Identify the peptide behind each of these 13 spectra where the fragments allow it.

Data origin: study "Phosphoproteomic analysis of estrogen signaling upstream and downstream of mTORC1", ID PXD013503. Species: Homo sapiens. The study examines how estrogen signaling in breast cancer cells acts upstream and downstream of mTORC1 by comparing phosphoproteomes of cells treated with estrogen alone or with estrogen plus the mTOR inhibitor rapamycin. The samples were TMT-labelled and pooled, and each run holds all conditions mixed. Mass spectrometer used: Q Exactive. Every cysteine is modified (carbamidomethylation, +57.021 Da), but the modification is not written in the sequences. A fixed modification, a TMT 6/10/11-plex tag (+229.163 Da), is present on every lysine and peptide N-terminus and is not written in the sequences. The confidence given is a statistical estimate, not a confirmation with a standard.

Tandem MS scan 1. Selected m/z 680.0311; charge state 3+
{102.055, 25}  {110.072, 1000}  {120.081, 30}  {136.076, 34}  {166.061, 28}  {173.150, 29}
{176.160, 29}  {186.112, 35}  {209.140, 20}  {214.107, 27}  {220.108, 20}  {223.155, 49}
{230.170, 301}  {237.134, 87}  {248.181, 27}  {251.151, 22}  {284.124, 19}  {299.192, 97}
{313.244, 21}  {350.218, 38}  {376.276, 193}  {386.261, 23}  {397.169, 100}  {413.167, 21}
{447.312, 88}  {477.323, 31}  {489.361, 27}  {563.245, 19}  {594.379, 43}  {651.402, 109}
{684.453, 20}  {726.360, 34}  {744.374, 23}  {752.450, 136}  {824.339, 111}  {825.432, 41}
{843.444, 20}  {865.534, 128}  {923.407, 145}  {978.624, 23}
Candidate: S[+79.9663]PSAGDVHILTGFAK (confidence 99%)
PTMs: phosphorylation on S1
Formula: C83[13C]8H147N20[15N]2O28P
Mass error: +0.6 ppm
Bonds covered: 10 of 14
Identified fragments:
- imm(H), 110.072
- imm(F), 120.081
- int. VH-CO, 209.140
- int. HI-CO, 223.155
- tag ion, 230.170
- int. VH, 237.134
- int. HI, 251.151
- int. VHI, 350.218
- y1, 376.276
- b1, 397.169
- y2, 447.312
- b3-H2O, 563.245
- y3, 594.379
- y4, 651.402
- b6-H3PO4, 726.360
- y5, 752.450
- b6, 824.339
- b7-H3PO4, 825.432
- y6, 865.534
- b7, 923.407
- y7, 978.624

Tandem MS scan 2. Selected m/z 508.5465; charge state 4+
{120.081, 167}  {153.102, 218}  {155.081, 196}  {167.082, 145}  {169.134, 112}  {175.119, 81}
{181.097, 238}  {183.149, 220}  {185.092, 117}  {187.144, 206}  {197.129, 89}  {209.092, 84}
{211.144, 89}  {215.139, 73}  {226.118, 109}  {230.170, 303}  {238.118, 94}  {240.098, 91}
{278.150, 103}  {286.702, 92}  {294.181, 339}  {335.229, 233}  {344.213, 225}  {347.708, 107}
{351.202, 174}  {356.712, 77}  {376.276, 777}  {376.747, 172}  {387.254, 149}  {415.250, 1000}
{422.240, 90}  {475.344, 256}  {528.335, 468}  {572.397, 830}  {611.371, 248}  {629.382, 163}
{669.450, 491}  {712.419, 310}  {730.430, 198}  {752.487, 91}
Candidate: NALTTLAGPLT[+79.9663]PPVK (confidence 99%)
PTMs: phosphorylation on T11
Formula: C84[13C]8H158N19[15N]2O27P
Mass error: -0.7 ppm
Bonds covered: 9 of 14
Identified fragments:
- int. GP, 155.081
- int. PV-CO, 169.134
- int. PL-CO, 183.149
- int. LT-CO, 187.144
- int. PV, 197.129
- int. PL, 211.144
- int. LT, 215.139
- int. AGP, 226.118
- tag ion, 230.170
- y3 2+, 286.702
- int. PPV, 294.181
- y4 2+, 335.229
- b1, 344.213
- y1, 376.276
- y5-H3PO4 2+, 376.747
- a2, 387.254
- b2, 415.250
- y2, 475.344
- b3, 528.335
- y3, 572.397
- b4-H2O, 611.371
- b4, 629.382
- y4, 669.450
- b5-H2O, 712.419
- b5, 730.430
- y5-H3PO4, 752.487

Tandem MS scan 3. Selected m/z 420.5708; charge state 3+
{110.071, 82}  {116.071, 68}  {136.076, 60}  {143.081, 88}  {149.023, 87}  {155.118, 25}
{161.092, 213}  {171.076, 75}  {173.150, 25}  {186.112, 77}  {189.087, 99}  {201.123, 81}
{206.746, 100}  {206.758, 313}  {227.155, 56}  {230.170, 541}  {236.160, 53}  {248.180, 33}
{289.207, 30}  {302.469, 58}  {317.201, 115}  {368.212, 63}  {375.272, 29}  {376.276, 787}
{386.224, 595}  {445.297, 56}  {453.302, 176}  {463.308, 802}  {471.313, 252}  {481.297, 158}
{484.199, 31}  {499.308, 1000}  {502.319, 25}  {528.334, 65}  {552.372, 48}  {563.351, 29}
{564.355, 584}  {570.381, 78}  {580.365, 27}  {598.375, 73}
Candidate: SS[+79.9663]LVTSK (confidence 95%)
PTMs: phosphorylation on S2
Formula: C46[13C]8H97N10[15N]2O19P
Mass error: -2.7 ppm
Bonds covered: 5 of 6
Identified fragments:
- int. TS-CO, 161.092
- int. TS-H2O, 171.076
- int. TS, 189.087
- int. VT, 201.123
- tag ion, 230.170
- a1, 289.207
- b1, 317.201
- y1, 376.276
- b2-H3PO4, 386.224
- y2-H2O, 445.297
- y2, 463.308
- b2, 484.199
- b3-H3PO4, 499.308
- y3, 564.355
- b4-H3PO4, 598.375

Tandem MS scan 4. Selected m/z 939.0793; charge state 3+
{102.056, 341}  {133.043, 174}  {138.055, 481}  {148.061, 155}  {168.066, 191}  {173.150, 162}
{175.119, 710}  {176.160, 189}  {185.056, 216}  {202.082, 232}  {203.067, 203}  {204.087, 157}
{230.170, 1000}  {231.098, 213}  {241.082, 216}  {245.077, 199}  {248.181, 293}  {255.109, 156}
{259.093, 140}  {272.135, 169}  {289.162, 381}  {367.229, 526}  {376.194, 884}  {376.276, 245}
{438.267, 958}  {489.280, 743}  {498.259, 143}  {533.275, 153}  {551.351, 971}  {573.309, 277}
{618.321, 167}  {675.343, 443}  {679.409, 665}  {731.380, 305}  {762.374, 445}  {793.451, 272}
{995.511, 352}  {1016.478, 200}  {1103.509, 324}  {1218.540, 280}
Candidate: no confident match

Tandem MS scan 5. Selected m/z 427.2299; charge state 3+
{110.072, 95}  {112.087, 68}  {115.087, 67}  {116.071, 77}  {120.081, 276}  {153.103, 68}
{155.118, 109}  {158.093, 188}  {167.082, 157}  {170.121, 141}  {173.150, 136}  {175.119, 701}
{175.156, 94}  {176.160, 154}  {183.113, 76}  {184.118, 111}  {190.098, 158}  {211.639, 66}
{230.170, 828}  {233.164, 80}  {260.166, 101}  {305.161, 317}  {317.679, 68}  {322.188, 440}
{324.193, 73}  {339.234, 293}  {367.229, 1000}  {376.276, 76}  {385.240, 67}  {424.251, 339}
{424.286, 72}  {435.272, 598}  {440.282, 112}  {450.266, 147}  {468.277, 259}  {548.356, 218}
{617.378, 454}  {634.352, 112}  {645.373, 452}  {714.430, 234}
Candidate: HTPS[+79.9663]IIFR (confidence 99%)
PTMs: phosphorylation on S4
Formula: C53[13C]4H92N14[15N]O16P
Mass error: -0.8 ppm
Bonds covered: 6 of 7
Identified fragments:
- imm(H), 110.072
- imm(R-NH3), 112.087
- imm(F), 120.081
- y1-NH3, 158.093
- y1, 175.119
- b1 2+, 184.118
- tag ion, 230.170
- y2-NH3, 305.161
- b4-H3PO4 2+, 317.679
- y2, 322.188
- a1, 339.234
- b1, 367.229
- y3, 435.272
- a2, 440.282
- b2-H2O, 450.266
- b2, 468.277
- y4, 548.356
- y5-H3PO4, 617.378
- b4-H3PO4, 634.352
- y6-H3PO4, 714.430

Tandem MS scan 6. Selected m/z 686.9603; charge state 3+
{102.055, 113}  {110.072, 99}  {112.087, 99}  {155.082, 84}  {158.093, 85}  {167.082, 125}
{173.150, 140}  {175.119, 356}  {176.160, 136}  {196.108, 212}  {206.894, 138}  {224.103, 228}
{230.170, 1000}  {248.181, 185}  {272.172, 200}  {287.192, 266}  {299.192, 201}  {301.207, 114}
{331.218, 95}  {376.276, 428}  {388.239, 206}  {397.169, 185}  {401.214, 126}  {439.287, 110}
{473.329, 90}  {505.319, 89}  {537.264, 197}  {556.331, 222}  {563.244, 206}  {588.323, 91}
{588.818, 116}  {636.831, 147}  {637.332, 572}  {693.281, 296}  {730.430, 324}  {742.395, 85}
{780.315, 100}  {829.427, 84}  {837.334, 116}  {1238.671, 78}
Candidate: ASPAEGSAGS[+79.9663]PGSPTCCR as its M+1 isotope (confidence 95%)
PTMs: phosphorylation on S10
Formula: C75[13C]4H130N24[15N]O33PS2
Bonds covered: 9 of 17
Identified fragments:
- imm(E), 102.055
- imm(R-NH3), 112.087
- y1-NH3, 158.093
- y1, 175.119
- tag ion, 230.170
- b1, 301.207
- b2, 388.239
- b4, 556.331
- y5, 693.281
- b6, 742.395
- y6, 780.315
- b7, 829.427
- y7, 837.334

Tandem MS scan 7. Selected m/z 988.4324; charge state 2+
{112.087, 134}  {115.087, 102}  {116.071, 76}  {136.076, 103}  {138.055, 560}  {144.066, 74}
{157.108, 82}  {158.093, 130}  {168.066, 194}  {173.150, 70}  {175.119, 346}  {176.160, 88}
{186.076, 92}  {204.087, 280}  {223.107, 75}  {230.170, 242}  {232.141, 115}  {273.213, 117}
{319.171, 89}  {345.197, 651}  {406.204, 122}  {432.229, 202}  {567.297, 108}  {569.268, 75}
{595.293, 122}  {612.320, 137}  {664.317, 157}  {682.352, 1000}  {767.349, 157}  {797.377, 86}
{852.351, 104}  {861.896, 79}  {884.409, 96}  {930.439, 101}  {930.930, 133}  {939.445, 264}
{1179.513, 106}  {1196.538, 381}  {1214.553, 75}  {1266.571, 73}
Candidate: DSYS[+79.9663]SSRSDLYSSGR (confidence 98%)
PTMs: phosphorylation on S4
Formula: C75[13C]4H124N22[15N]O34P
Mass error: -1.0 ppm
Bonds covered: 11 of 14
Identified fragments:
- imm(R-NH3), 112.087
- imm(Y), 136.076
- y1-H2O, 157.108
- y1-NH3, 158.093
- y1, 175.119
- tag ion, 230.170
- y2, 232.141
- y3, 319.171
- b1, 345.197
- y4, 406.204
- b2, 432.229
- a3, 567.297
- y5, 569.268
- b3, 595.293
- b4-H3PO4, 664.317
- y6, 682.352
- y14-H3PO4 2+, 767.349
- y7, 797.377
- y8, 884.409
- prec-H3PO4 2+, 939.445
- b9-H3PO4, 1196.538

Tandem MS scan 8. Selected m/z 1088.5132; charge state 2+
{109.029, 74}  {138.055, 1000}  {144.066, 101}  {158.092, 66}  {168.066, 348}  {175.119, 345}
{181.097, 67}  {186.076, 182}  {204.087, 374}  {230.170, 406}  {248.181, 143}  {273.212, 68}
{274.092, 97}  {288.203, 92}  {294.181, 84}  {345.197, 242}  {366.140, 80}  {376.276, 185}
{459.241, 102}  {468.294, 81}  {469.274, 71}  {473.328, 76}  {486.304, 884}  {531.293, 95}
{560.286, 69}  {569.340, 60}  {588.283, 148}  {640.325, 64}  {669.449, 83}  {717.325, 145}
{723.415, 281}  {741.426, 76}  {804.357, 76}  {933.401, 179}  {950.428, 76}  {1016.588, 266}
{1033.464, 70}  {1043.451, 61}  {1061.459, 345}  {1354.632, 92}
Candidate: unknown

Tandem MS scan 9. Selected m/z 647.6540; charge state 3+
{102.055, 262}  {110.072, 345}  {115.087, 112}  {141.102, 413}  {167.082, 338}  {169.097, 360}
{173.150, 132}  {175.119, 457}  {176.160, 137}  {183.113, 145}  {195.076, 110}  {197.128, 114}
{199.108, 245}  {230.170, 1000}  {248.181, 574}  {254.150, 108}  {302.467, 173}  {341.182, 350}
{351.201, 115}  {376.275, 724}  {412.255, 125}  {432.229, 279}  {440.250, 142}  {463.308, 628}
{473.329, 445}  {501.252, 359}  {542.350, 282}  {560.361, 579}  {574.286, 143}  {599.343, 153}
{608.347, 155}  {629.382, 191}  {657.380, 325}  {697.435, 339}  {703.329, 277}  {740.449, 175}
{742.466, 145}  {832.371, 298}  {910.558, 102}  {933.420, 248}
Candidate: PCSEETPAIS[+79.9663]PSK (confidence 99%)
PTMs: phosphorylation on S10
Formula: C74[13C]8H136N17[15N]2O30PS
Mass error: +1.7 ppm
Bonds covered: 7 of 12
Identified fragments:
- imm(E), 102.055
- tag ion, 230.170
- y1, 376.275
- y2, 463.308
- y3-H2O, 542.350
- y3, 560.361
- b3, 574.286
- y4-H3PO4, 629.382
- b4, 703.329
- y5-H3PO4, 742.466
- b5, 832.371
- y7-H3PO4, 910.558
- b6, 933.420

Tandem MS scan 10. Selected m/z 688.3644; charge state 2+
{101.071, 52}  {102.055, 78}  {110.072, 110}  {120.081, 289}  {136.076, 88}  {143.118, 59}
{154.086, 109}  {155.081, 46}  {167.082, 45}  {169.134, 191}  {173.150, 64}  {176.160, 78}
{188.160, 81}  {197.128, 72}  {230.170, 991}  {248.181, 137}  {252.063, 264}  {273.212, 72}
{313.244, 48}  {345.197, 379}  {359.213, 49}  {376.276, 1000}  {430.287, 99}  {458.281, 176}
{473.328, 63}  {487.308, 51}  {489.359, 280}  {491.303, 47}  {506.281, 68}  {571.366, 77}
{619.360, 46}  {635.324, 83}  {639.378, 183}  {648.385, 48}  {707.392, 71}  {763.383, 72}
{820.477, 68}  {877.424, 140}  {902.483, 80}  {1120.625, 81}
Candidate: DILS[+79.9663]FDK (confidence 99%)
PTMs: phosphorylation on S4
Formula: C54[13C]8H101N10[15N]2O20P
Mass error: -4.3 ppm
Bonds covered: 5 of 6
Identified fragments:
- imm(F), 120.081
- tag ion, 230.170
- b1, 345.197
- y1, 376.276
- a2, 430.287
- b2, 458.281
- y2, 491.303
- b3, 571.366
- prec-H3PO4 2+, 639.378
- y4-H3PO4, 707.392
- y5-H3PO4, 820.477
- b6-H3PO4, 902.483

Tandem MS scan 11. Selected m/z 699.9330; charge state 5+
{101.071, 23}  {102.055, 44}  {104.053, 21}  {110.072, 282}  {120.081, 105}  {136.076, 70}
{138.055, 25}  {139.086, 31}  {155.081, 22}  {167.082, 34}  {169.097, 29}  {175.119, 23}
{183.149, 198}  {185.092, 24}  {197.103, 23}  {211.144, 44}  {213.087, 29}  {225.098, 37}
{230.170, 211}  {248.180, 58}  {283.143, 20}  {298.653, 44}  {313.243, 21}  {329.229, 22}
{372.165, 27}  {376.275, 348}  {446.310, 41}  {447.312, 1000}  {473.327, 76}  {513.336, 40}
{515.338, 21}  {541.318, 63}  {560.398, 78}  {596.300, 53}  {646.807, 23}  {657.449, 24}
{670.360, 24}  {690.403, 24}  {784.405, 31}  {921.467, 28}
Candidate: not identified

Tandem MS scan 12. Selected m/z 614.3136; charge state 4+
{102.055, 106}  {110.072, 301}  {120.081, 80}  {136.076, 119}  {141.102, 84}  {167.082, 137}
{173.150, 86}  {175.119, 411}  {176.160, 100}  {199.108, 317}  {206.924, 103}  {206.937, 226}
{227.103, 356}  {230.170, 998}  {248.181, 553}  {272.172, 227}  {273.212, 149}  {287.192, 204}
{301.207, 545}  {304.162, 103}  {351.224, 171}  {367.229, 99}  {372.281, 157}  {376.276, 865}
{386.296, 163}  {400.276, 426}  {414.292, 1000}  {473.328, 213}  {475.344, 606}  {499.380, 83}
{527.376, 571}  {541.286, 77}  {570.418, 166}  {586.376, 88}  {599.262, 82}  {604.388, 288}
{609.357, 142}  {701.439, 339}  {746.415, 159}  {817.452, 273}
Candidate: unassigned

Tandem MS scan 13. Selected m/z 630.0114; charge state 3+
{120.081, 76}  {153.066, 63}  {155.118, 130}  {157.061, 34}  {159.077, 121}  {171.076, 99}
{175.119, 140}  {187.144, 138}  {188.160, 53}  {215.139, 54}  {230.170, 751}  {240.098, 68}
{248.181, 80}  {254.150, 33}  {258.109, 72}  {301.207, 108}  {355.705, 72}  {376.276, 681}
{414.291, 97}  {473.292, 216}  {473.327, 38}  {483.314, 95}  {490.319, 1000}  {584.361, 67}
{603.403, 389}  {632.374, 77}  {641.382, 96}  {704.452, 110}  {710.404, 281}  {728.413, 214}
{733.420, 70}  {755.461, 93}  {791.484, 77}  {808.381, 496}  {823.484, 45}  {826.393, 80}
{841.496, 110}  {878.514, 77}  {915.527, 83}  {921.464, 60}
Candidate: AIS[+79.9663]TGSLASSTLNK (confidence 80%); alternatively AIST[+79.9663]GSLASSTLNK (confidence 15%)
Same sequence; the site is what is uncertain.
Identified fragments, assuming the first:
- int. TG, 159.077
- int. TL-CO, 187.144
- int. TL, 215.139
- tag ion, 230.170
- b1, 301.207
- y1, 376.276
- b2, 414.291
- y2-NH3, 473.292
- b3-H3PO4, 483.314
- y2, 490.319
- b4-H3PO4, 584.361
- y3, 603.403
- b5-H3PO4, 641.382
- y4, 704.452
- b6-H3PO4, 728.413
- y5, 791.484
- b6-H2O, 808.381
- b6, 826.393
- b7-H3PO4, 841.496
- y6, 878.514
- b7-H2O, 921.464